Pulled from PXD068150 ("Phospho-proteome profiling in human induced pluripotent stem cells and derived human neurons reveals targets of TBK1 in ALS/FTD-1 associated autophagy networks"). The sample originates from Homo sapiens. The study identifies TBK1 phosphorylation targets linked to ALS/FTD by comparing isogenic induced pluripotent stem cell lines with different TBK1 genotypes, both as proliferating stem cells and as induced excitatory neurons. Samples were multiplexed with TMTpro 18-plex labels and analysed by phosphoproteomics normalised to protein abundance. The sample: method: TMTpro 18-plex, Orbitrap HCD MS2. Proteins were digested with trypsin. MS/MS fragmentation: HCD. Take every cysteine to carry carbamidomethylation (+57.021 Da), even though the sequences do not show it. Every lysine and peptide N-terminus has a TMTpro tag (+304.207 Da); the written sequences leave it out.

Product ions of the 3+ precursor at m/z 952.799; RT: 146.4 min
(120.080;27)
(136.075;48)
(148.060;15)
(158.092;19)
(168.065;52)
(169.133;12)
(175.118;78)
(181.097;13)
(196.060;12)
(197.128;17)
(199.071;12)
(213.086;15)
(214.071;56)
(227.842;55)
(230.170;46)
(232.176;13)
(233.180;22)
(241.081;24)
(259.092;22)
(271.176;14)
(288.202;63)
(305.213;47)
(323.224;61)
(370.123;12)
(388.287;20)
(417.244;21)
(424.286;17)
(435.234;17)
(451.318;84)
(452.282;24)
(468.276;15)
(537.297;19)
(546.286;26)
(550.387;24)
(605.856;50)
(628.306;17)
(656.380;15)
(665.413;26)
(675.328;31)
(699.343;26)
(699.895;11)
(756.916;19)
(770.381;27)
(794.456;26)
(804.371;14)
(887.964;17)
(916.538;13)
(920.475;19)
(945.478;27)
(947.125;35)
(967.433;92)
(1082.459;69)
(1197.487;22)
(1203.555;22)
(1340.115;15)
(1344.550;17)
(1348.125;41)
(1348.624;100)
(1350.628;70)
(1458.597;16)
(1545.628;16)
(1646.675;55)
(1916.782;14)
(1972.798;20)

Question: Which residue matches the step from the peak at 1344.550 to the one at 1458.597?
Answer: Difference 114.047, in line with asparagine (N) (residue mass 114.043).

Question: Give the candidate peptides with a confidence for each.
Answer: FKGPGDTSNFDDYEEEEIR, probability 0.99

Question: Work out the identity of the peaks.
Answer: 175.118 (y1), 288.202 (y2), 417.244 (y3), 546.286 (y4), 675.328 (y5), 804.371 (y6), 967.433 (y7), 1082.459 (y8), 1197.487 (y9), 1344.550 (y10), 1458.597 (y11), 1545.628 (y12), 1646.675 (y13), 1972.798 (y17), 452.282 (b1), 605.856 (b6^2), 656.380 (b7^2), 699.895 (b8^2), 756.916 (b9^2), 887.964 (b11^2), 945.478 (b12^2), 158.092 (y1-NH3), 271.176 (y2-NH3), 424.286 (a1), 947.125 (precursor-NH3^3), 241.081 (internal EE-H2O), 259.092 (internal EE), 120.080 (imm F), 136.075 (imm Y), 305.213 (whole tag)

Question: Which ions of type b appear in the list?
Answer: b1, b6, b7, b8, b9, b11 and b12.